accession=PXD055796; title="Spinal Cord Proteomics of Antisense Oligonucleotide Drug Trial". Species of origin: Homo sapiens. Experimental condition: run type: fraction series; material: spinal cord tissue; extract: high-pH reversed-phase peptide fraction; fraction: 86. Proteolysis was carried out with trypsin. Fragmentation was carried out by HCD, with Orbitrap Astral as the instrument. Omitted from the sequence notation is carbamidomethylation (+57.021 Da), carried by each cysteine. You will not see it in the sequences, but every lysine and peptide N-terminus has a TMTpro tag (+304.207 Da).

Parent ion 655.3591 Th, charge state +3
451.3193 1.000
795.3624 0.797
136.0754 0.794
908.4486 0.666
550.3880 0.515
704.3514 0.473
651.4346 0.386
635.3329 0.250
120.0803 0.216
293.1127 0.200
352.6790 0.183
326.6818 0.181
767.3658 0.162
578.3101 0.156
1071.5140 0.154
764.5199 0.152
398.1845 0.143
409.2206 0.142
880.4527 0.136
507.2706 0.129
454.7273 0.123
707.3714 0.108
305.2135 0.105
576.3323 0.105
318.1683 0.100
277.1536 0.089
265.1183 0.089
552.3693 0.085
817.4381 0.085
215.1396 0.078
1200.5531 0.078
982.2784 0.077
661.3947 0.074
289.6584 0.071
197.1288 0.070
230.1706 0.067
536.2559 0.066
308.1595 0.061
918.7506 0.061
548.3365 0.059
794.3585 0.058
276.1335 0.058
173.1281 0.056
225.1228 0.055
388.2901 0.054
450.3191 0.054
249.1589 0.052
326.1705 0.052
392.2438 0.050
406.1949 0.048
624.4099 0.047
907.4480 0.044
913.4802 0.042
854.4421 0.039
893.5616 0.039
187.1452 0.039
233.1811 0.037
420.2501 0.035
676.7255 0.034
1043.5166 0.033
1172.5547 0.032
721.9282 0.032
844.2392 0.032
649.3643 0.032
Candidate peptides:
#1 SDAGCLYELTVK: 0.99
Modifications: only the fixed ones | Molecular formula: C74[13C]14H144N16[15N]4O27S | Theoretical neutral mass: 1963.0582 Da | Backbone bonds with an ion: 11 of 11 | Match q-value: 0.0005 | Protein: F-box only protein 2 (FBXO2, Q9UK22) | Location: 211-222 | Precursor neutral mass: 1963.055 Da | Order taken from the database: none
Peak assignments:
- 136.0754: immonium Y
- 187.1452: internal LT-CO
- 197.1288: internal LT-H2O
- 215.1396: internal LT
- 249.1589: internal LY-CO
- 265.1183: internal YE-CO
- 277.1536: internal LY
- 293.1127: internal YE
- 305.2135: whole tag
- 392.2438: b1
- 406.1949: internal LYE
- 451.3193: y1
- 507.2706: b2
- 550.3880: y2
- 578.3101: b3
- 635.3329: b4
- 651.4346: y3
- 764.5199: y4
- 767.3658: a5
- 795.3624: b5
- 880.4527: a6
- 893.5616: y5
- 908.4486: b6
- 1043.5166: a7
- 1071.5140: b7
- 1172.5547: a8
- 1200.5531: b8